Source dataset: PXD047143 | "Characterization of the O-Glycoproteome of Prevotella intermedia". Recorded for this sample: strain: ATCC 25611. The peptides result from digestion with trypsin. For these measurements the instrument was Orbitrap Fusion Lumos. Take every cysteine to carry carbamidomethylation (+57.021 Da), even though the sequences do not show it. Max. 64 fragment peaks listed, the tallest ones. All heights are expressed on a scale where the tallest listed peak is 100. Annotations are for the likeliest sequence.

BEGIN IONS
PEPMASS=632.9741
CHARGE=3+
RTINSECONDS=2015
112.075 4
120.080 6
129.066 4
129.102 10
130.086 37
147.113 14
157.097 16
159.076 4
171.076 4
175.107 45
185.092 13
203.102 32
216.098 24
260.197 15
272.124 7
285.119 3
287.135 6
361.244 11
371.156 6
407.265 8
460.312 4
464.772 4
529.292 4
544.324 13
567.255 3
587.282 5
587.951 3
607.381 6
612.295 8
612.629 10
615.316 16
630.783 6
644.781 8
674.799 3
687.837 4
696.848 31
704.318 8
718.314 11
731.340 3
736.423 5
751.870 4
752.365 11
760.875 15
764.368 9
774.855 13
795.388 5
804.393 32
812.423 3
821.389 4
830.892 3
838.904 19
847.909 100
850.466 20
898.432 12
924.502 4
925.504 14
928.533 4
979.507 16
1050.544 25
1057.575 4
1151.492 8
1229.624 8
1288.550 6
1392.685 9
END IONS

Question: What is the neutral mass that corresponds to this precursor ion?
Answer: By the relation M = (m/z − 1.00728) × 3, M is 1895.900 Da.

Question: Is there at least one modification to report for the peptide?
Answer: Modifications to report: none.

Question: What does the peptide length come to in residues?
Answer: Length: 16 residues.

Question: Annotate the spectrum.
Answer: 847.909 is y(14)(2+), 175.107 is a(2), 130.086 is y(1)-NH3, 203.102 is b(2), 804.393 is y(13)(2+), 696.848 is y(11)(2+), 838.904 is y(14)-H2O(2+), 615.316 is y(10)(2+), 760.875 is y(12)(2+), 260.197 is y(2), 147.113 is y(1), 544.324 is y(4), 185.092 is b(2)-H2O, 898.432 is y(15)(2+), 752.365 is y(12)-NH3(2+), 129.102 is y(1)-H2O, 1392.685 is y(11), 1229.624 is y(10), 407.265 is y(3), 272.124 is b(3)-H2O, 120.080 is immonium F, 795.388 is y(13)-H2O(2+), 751.870 is y(12)-H2O(2+), 529.292 is y(8)(2+), 1057.575 is y(8), 464.772 is y(7)(2+), 928.533 is y(7), 687.837 is y(11)-H2O(2+)

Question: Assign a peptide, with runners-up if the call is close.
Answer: TTSSQYGDELRDHFLK
Chance of being right: 0.99
Likely interfering peptide: TNAENEFVTIK [z=2] - 216.098 is b(2), 287.135 is b(3), 361.244 is y(3), 460.312 is y(4), 607.381 is y(5), 736.423 is y(6), 850.466 is y(7), 979.507 is y(8), 1050.544 is y(9)